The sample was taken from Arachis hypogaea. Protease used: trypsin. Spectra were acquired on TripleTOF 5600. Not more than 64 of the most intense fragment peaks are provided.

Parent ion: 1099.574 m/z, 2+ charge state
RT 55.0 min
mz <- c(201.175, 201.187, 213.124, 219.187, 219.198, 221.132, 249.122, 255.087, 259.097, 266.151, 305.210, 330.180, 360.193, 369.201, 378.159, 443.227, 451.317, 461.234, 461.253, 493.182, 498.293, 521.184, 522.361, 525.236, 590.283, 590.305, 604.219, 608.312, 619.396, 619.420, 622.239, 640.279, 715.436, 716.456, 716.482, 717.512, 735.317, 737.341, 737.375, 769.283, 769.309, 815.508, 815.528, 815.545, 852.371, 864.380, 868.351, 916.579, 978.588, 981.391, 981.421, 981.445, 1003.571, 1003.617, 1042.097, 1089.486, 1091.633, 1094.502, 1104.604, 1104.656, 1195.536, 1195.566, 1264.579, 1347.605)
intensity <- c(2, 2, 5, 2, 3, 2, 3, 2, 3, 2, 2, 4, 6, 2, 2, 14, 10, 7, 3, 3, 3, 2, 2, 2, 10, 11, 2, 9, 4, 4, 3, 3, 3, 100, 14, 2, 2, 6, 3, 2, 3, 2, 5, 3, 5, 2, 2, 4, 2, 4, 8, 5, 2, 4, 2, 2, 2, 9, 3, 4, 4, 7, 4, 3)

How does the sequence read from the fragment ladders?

Given a precursor m/z of 1099.574 and a charge of 2+, the neutral mass equals 2197.133 Da.

y ladder from the C-terminus, baseline water + proton = 19.018:
y1 451.317: +432.299 = K(+304.21)
y2 522.361: +71.044 = A
y3 619.396: +97.035 = P
y4 716.456: +97.060 = P
y5 815.528: +99.072 = V
y6 916.579: +101.051 = T
y7 1003.617: +87.038 = S
y8 1104.656: +101.039 = T
From the last y ion to the intact peptide (MH+): 1093.48 = a gap of unknown composition

b ladder, read from the N-terminal end, beginning with a proton (1.007):
b ion 213.124: +212.117 = a gap of unknown composition
b ion 360.193: +147.069 = F
b ion 461.234: +101.041 = T
b ion 608.312: +147.078 = F
b ion 737.341: +129.029 = E
b ion 852.371: +115.030 = D
b ion 981.421: +129.050 = E
b ion 1094.502: +113.081 = L/I
b ion 1195.566: +101.064 = T

What the steps support is <gap 212.117>FTFEDELTSTVPPAK(+304.21); they leave the rest open. L stands for leucine or isoleucine, which have the same mass.

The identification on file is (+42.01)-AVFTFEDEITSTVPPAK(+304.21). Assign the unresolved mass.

The gap of 212.117 is (+42.01)-AV, calculated 212.116.
Its calculated mass is 2197.146 Da, and the precursor gives 2197.133.

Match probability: 99%
Fragment matches: 213.124 = b2, 221.132 = FT-CO internal, 249.122 = FT internal, 266.151 = PPA internal, 305.210 = whole tag, 360.193 = b3, 378.159 = TFE internal, 443.227 = b4-H2O, 451.317 = y1, 461.234 = b4, 521.184 = FEDE internal, 522.361 = y2, 525.236 = FTFE internal, 590.305 = b5-H2O, 608.312 = b5, 619.396 = y3, 716.456 = y4, 737.341 = b6, 815.528 = y5, 852.371 = b7, 916.579 = y6, 981.421 = b8, 1003.617 = y7, 1094.502 = b9, 1104.656 = y8, 1195.566 = b10, 1264.579 = b11-H2O